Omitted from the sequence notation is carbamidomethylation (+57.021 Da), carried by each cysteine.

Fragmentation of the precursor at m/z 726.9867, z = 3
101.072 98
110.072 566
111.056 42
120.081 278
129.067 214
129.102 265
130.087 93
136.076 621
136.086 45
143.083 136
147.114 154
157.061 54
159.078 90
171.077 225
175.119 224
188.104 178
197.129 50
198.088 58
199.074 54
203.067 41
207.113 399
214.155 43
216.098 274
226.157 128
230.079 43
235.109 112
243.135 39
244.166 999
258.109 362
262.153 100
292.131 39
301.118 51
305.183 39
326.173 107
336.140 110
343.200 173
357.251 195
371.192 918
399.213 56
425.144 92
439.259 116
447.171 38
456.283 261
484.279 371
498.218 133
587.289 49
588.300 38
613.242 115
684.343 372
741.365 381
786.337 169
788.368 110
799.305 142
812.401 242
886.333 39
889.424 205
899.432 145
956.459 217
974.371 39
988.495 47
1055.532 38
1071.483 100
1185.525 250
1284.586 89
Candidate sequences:
  NTTDQGMFVNDGSAGPSTHSR (near certain, 99%)
Modifications: none
Formula: C87H135N29O35S
Theoretical neutral mass: 2177.9396 Da
Error: -0.6 ppm
Cleavages seen: 13 of 20
From protein: MFS phosphate transporter (NCU07375, Q7S2I7)
Position in protein: 646-666
Species: Neurospora crassa
Measured neutral mass: 2177.938 Da
Fragment annotation: {"y1 +R": 175.119, "y2 +S": 262.153, "y3 +H": 399.213, "y5 +ST": 587.289, "y6 +P": 684.343, "y7 +G": 741.365, "y8 +A": 812.401, "y9 +S": 899.432, "y10 +G": 956.459, "y11 +D": 1071.483, "y12 +N": 1185.525, "y13 +V": 1284.586, "b2 +NT": 216.098, "b2-H2O": 198.088, "b2-NH3": 199.074, "a2": 188.104, "internal-GMF": 336.140, "imm Q": 101.072, "imm H": 110.072, "imm F": 120.081}

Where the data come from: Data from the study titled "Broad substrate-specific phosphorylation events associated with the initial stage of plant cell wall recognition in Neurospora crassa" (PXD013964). Sample from Neurospora crassa. Recorded for this sample: strain: FGSC 2489; genotype: wild type; medium: Vogel's salts, pre-grown on 2% sucrose; treatment: cellobiose; dose: 0.5%; time: 2 minute. Digestion of the proteins employed trypsin. Measured on Q Exactive.